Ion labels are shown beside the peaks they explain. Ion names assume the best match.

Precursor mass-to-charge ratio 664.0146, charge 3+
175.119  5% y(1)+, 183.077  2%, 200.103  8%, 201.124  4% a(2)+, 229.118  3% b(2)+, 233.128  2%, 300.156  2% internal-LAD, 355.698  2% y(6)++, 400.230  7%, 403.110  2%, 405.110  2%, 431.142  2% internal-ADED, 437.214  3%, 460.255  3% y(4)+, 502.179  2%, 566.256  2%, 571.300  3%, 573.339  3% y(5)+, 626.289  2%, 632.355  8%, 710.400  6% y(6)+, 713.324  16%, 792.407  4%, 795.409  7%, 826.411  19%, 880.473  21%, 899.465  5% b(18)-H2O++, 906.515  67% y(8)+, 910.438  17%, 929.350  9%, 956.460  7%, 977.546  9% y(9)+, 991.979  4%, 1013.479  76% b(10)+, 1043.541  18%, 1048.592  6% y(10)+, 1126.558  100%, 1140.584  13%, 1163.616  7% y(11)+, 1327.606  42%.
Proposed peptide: DILGLADEDAAPVHIEVGR
ID confidence: almost certain
Modifications: none | Monoisotopic mass: 1989.0167 Da | Precursor mass error: +2.6 ppm | Intensity explained: 39% | Order taken from the database: D1-I2, L3-E8, P12-V13, E16-G18
Apparently also in the isolation window: AQLGEIFEFDR (2+), giving 200.103 [b(2)+], 437.214 [y(3)+], 566.256 [y(4)+], 713.324 [y(5)+], 826.411 [y(6)+]

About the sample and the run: Sample from Chlamydomonas reinhardtii. The sample: material: cells, membrane-enriched pellet; treatment: control (UV-B blocked); time: 16 h; medium: High Salt Medium. The peptides come from proteins digested with trypsin. The spectra were recorded on Q Exactive HF.